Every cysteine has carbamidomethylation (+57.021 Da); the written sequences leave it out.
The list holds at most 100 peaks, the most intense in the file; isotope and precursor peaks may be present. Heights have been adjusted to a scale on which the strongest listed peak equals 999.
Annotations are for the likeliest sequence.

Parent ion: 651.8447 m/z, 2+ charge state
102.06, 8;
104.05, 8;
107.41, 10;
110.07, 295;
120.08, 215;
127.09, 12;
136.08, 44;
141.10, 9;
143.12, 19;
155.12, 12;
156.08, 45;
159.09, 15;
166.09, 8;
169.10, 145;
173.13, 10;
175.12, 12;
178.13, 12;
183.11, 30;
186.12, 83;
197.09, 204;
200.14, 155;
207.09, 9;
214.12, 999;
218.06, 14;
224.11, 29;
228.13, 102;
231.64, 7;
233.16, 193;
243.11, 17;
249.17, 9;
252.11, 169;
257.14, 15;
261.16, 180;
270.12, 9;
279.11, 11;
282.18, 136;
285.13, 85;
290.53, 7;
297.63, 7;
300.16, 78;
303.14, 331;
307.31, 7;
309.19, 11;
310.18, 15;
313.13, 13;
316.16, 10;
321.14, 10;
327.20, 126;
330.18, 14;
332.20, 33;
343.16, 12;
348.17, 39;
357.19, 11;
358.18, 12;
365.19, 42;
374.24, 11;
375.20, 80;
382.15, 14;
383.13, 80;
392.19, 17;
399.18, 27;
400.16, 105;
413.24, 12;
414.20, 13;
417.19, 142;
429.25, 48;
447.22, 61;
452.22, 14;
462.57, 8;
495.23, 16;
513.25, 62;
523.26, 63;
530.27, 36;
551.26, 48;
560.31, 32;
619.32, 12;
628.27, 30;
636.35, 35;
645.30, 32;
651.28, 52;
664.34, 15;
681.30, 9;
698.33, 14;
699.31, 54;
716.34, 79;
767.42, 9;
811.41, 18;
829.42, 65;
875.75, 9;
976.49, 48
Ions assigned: 166.09 y1 +F | 303.14 y2 +H | 417.19 y3 +N | 530.27 y4 +I | 645.30 y5 +D | 716.34 y6 +A | 829.42 y7 +L | 976.49 y8 +F | 214.12 b2 +VN | 327.20 b3 +I | 285.13 y2-18 | 399.18 y3-18 | 400.16 y3-17 | 513.25 y4-17 | 628.27 y5-17 | 698.33 y6-18 | 699.31 y6-17 | 811.41 y7-18 | 197.09 b2-17 | 309.19 b3-18 | 310.18 b3-17 | 186.12 a2 | 200.14 internal NI-28 | 224.11 internal NH-28 | 228.13 internal NI | 233.16 internal IF-28 | 252.11 internal NH | 261.16 internal IF | 300.16 internal LAD | 332.20 internal FLA | 343.16 internal DIN | 365.19 internal INH | 374.24 internal IFL | 375.20 internal NIF | 413.24 internal LADI | 414.20 internal ADIN | 447.22 internal FLAD | 110.07 H immonium | 120.08 F immonium
Best candidate: VNIFLADINHF (almost certain, 99%)
Modifications: none
Elemental formula: C62H91N15O16
Monoisotopic mass: 1301.6768 Da
Share of listed intensity explained: 78%
Backbone bonds with an ion: 9 of 10
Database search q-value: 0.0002
Protein: Protein HMF1 (HMF1, P40037)
Position in protein: 77-87
Species: Saccharomyces cerevisiae
Precursor neutral mass: 1301.675 Da
Residues whose order the peaks leave open: V1-N2

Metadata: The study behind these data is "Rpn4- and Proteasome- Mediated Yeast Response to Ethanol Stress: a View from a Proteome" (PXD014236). Taxon: Saccharomyces cerevisiae. Cells lysed by sonication in ProteaseMAX, reduced, alkylated, trypsin digested, desalted on Oasis HLB. Nano LC C18 (120 min gradient) on Q Exactive HF, DDA top 15. The sample: medium: YPD. Proteolysis was carried out with trypsin. Instrument: Q Exactive HF.